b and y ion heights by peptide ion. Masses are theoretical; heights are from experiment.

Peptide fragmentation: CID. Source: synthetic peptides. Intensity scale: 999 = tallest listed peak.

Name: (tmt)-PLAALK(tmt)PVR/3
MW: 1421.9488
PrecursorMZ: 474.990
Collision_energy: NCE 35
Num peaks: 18
175.119 190 y1+
364.753 60 y4++
371.240 120 y3+
421.295 40 y5++
440.307 70 b2+
456.813 80 y6++
492.332 100 y7++
511.344 70 b3+
526.865 879 b6++
548.874 120 y8++
575.392 30 b7++
582.381 130 b4+
624.926 999 b8++
695.465 50 b5+
728.498 20 y4+
841.582 20 y5+
912.619 20 y6+
983.656 10 y7+

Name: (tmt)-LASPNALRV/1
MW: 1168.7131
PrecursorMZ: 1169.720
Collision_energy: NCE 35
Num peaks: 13
343.254 60 b1+
414.291 170 b2+
458.309 30 y4+
501.323 380 b3+
572.352 20 y5+
598.376 10 b4+
669.404 190 y6+
712.419 220 b5+
756.436 170 y7+
783.456 509 b6+
827.473 120 y8+
896.540 639 b7+
1052.641 999 b8+

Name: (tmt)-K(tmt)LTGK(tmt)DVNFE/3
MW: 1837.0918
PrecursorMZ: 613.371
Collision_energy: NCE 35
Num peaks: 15
294.218 400 b1++
295.129 200 y2+
350.760 300 b2++
401.284 400 b3++
429.794 200 b4++
490.766 300 y6++
587.428 800 b1+
665.937 800 b6++
715.471 300 b7++
772.492 999 b8++
846.027 200 b9++
980.525 200 y6+
1037.547 200 y7+
1138.594 200 y8+
1251.678 100 y9+

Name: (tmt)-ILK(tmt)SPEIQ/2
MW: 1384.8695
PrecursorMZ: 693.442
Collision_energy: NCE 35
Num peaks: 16
260.160 20 y2+
343.254 120 b1+
450.818 140 b4++
456.338 80 b2+
486.256 60 y4+
499.344 10 b5++
522.319 20 y7++
563.865 749 b6++
573.288 60 y5+
620.407 999 b7++
813.596 90 b3+
900.628 90 b4+
930.546 100 y6+
1043.630 150 y7+
1126.724 30 b6+
1239.808 30 b7+

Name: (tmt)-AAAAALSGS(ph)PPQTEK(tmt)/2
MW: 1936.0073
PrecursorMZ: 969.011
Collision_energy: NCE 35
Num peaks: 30
301.207 20 b1+
372.244 30 b2+
376.276 170 y1+
443.282 40 b3+
505.318 20 y2+
514.319 80 b4+
548.268 10 y7++
576.779 10 y8++
585.356 120 b5+
606.366 20 y3+
698.440 150 b6+
712.355 10 y11++
734.425 30 y4+
747.874 30 y12++
783.392 30 y13++
785.472 110 b7+
818.911 50 y14++
831.477 40 y5+
842.493 70 b8+
928.530 999 y6+
1009.492 30 b9+
1095.528 30 y7+
1152.550 30 y8+
1203.597 10 b11+
1239.582 40 y9+
1331.656 10 b12+
1352.666 20 y10+
1423.703 10 y11+
1494.740 10 y12+
1561.746 40 b14+

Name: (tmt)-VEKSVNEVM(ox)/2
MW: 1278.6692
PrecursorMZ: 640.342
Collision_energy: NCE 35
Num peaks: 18
265.122 230 y2+
329.239 10 b1+
394.164 50 y3+
443.763 50 b6++
458.281 40 b2+
476.226 80 y8++
508.207 390 y4+
557.819 999 b8++
586.376 380 b3+
607.276 190 y5+
673.408 60 b4+
694.308 110 y6+
772.477 380 b5+
822.403 30 y7+
886.520 180 b6+
951.445 20 y8+
1015.562 420 b7+
1114.631 440 b8+

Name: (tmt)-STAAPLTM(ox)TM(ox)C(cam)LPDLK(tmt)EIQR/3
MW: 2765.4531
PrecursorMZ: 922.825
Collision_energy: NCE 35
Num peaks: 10
489.287 143 b3+
508.327 999 y6++
560.324 571 b4+
614.367 285 y8++
750.924 285 y10++
770.461 143 b6+
871.509 285 b7+
874.965 143 y12++
1104.075 285 y16++
1227.726 428 y8+

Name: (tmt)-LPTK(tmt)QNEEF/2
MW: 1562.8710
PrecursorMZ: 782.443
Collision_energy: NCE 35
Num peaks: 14
343.254 400 b1+
440.307 10 b2+
449.810 30 b4++
513.839 50 b5++
541.355 20 b3+
570.861 110 b6++
611.319 110 y8++
635.382 440 b7++
699.903 799 b8++
898.613 30 b4+
1023.531 40 y6+
1026.671 20 b5+
1124.578 20 y7+
1221.631 999 y8+

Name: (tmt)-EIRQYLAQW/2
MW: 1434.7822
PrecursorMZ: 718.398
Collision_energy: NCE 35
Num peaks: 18
333.156 10 y2+
359.213 70 b1+
378.732 20 b4++
460.264 50 b5++
472.297 30 b2+
517.277 110 y4+
552.324 150 b7++
616.353 999 b8++
628.398 40 b3+
680.340 10 y5+
756.457 10 b4+
808.399 10 y6+
919.520 40 b5+
964.500 30 y7+
1032.604 80 b6+
1077.584 80 y8+
1103.641 150 b7+
1231.700 50 b8+

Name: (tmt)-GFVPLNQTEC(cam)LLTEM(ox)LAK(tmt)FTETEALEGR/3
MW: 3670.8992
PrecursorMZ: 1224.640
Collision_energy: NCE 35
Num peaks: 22
434.260 125 b2+
533.328 375 b3+
545.304 62 y5+
775.394 125 y7+
904.437 62 y8+
985.567 62 b7+
1005.485 125 y9+
1152.553 250 y10+
1229.132 62 y19++
1260.684 125 b18++
1334.218 62 b19++
1344.177 62 y21++
1449.263 62 b21++
1509.811 62 y11+
1564.308 62 b23++
1570.296 999 y25++
1580.848 62 y12+
1599.827 62 b24++
1601.856 62 b12+
1619.830 125 y26++
1693.932 62 y13+
1720.890 125 b26++

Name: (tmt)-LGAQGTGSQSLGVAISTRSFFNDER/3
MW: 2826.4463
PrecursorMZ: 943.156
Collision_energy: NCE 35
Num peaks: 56
304.162 110 y2+
343.254 30 b1+
400.276 30 b2+
414.188 20 y6++
419.188 10 y3+
457.704 20 y7++
471.313 30 b3+
533.231 30 y4+
535.754 20 y8++
586.278 20 y9++
599.371 60 b4+
629.794 20 y10++
656.393 40 b5+
680.300 40 y5+
686.336 30 y11++
721.855 80 y12++
757.441 50 b6+
771.389 50 y13++
799.900 70 y14++
814.462 90 b7+
827.368 40 y6+
856.442 80 y15++
899.958 190 y16++
901.494 120 b8+
914.400 160 y7+
957.534 40 b18++
963.987 40 y17++
1001.050 40 b19++
1007.503 40 y18++
1029.553 60 b9+
1036.014 50 y19++
1070.501 30 y8+
1074.584 50 b20++
1086.538 30 y20++
1115.048 30 y21++
1116.585 50 b10+
1148.118 30 b21++
1171.549 20 y9+
1179.078 40 y22++
1205.140 40 b22++
1214.596 50 y23++
1229.669 30 b11+
1243.107 130 y24++
1258.581 30 y10+
1262.653 999 b23++
1286.690 30 b12+
1327.175 90 b24++
1371.665 10 y11+
1385.759 30 b13+
1442.702 10 y12+
1456.796 20 b14+
1541.771 20 y13+
1569.880 20 b15+
1598.792 10 y14+
1656.912 10 b16+
1711.876 20 y15+

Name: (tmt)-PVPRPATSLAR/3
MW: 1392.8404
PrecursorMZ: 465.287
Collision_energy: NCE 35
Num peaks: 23
175.119 170 y1+
246.156 20 y2+
327.223 10 b1+
340.226 649 b4++
358.208 110 y7++
359.240 40 y3+
388.753 20 b5++
424.271 50 b6++
426.291 500 b2+
436.259 80 y8++
446.272 190 y4+
474.795 20 b7++
484.785 120 y9++
518.311 230 b8++
523.344 40 b3+
534.320 60 y10++
547.320 190 y5+
574.853 629 b9++
610.372 999 b10++
618.357 759 y6+
679.445 20 b4+
715.410 679 y7+
1035.615 20 b8+

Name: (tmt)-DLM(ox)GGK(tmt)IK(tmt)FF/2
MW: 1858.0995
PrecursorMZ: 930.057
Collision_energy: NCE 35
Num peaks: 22
345.197 377 b1+
458.281 226 b2+
570.881 38 y5++
595.354 38 b7++
599.392 94 y6++
605.317 113 b3+
627.902 189 y7++
662.338 38 b4+
670.413 396 y3+
701.420 57 y8++
719.360 75 b5+
757.962 999 y9++
773.983 452 b8++
783.497 396 y4+
847.518 471 b9++
1076.617 132 b6+
1140.755 75 y5+
1189.702 151 b7+
1197.776 113 y6+
1254.797 415 y7+
1401.833 75 y8+
1514.917 132 y9+